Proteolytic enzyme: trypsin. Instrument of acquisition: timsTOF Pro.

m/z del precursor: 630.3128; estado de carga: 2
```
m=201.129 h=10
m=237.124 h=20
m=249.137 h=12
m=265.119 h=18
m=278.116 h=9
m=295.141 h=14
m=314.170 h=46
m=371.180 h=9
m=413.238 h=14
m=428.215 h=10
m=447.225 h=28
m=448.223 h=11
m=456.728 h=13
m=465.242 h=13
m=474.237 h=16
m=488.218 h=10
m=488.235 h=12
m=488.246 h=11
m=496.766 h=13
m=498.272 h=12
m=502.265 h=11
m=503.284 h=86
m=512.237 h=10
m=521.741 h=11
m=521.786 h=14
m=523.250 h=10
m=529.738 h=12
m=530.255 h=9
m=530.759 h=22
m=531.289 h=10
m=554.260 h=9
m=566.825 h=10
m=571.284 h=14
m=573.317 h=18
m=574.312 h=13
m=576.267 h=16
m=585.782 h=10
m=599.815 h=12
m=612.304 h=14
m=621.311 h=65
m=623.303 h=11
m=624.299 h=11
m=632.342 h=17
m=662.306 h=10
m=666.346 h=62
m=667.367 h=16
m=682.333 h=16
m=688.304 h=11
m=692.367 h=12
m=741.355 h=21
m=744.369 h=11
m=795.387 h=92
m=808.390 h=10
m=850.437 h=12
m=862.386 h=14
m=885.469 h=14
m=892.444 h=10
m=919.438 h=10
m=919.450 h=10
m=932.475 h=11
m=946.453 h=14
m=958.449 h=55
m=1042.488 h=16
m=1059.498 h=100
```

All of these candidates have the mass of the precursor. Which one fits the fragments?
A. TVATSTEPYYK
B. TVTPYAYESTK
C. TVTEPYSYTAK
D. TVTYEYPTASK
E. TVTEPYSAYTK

Pick D, TVTYEYPTASK. Matched b and y ions: 2 for A, 3 for B, 4 for C, 6 for D and 3 for E.

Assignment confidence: firm, 99%
Peak assignments: 237.124 internal-TY-CO; 265.119 internal-TY; 447.225 b4-H2O; 503.284 y5; 521.741 y9-NH3^2; 530.255 y9^2; 576.267 b5-H2O; 621.311 precursor-H2O^2; 666.346 y6; 795.387 y7; 958.449 y8; 1042.488 y9-NH3; 1059.498 y9